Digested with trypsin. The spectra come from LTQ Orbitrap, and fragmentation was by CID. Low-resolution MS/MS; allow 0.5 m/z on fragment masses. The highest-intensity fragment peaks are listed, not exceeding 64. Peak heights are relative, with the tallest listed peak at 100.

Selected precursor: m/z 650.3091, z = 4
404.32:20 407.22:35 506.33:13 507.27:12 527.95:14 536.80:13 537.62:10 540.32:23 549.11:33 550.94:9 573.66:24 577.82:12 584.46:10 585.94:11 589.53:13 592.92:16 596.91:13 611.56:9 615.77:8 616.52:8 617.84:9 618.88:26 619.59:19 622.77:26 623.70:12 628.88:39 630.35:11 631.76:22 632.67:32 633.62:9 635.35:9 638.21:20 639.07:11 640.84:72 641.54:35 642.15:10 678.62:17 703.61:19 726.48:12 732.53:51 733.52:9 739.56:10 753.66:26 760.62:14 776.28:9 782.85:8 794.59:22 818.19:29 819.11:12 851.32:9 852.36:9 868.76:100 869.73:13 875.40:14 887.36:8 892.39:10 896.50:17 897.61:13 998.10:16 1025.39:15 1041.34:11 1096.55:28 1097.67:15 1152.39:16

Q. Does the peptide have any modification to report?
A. Yes. Modification(s): oxidation on M8.

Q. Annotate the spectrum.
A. y4 (404.32), y9 (875.40), y17++ (760.62), y24++ (1152.39), b7 (732.53), b11++ (596.91), b21++ (998.10), b4-H2O (407.22)

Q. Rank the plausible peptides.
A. GTHEHGLM[Oxidation]SIIGGGDSASAAELSGEAK (confidence 0.98)

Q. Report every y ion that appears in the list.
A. y4, y9, y17 and y24.